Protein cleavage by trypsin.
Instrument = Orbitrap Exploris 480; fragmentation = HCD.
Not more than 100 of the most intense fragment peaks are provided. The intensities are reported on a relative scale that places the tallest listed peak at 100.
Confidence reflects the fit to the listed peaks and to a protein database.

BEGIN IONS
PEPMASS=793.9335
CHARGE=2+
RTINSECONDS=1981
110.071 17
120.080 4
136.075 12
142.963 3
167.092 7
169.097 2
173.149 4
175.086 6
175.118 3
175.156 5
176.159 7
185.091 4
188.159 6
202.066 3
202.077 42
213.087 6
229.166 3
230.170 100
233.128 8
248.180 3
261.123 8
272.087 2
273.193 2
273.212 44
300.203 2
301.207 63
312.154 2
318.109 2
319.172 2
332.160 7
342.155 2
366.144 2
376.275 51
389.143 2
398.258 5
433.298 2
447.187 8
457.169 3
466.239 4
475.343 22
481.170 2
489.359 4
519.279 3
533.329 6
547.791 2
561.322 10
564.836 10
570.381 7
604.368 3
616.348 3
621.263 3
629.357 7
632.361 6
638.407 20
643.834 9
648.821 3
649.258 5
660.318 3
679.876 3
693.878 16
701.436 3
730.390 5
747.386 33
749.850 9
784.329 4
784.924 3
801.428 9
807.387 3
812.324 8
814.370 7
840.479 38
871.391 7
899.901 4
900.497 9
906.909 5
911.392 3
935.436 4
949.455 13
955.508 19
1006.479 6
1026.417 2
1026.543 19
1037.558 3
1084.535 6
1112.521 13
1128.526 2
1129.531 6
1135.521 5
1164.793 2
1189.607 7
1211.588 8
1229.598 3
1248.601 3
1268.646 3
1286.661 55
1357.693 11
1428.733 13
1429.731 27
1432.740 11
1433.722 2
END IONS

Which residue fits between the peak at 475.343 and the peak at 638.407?
Gap 163.064: tyrosine (Y), residue mass 163.063.

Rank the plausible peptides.
  (tmt)-APYADW(ox)YVK(tmt)	very likely, 90%

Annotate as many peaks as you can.
376.275 -> y1 | 475.343 -> y2 | 638.407 -> y3 | 840.479 -> y4 | 955.508 -> y5 | 1026.543 -> y6 | 1189.607 -> y7 | 1286.661 -> y8 | 643.834 -> y8^2 | 301.207 -> b1 | 398.258 -> b2 | 561.322 -> b3 | 632.361 -> b4 | 747.386 -> b5 | 949.455 -> b6 | 1112.521 -> b7 | 1211.588 -> b8 | 1268.646 -> y8-H2O | 273.212 -> a1 | 533.329 -> a3 | 604.368 -> a4 | 1084.535 -> a7 | 784.924 -> p-H2O^2 | 233.128 -> int. PY-CO | 261.123 -> int. PY | 318.109 -> int. DW(ox) | 332.160 -> int. PYA | 366.144 -> int. W(ox)Y | 389.143 -> int. ADW(ox) | 447.187 -> int. PYAD | 481.170 -> int. DW(ox)Y | 649.258 -> int. PYADW(ox) | 812.324 -> int. PYADW(ox)Y | 136.075 -> immonium Y | 230.170 -> cleaved tag

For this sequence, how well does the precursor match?
The m/z calculates to 793.9346, so the error is -1.4 ppm.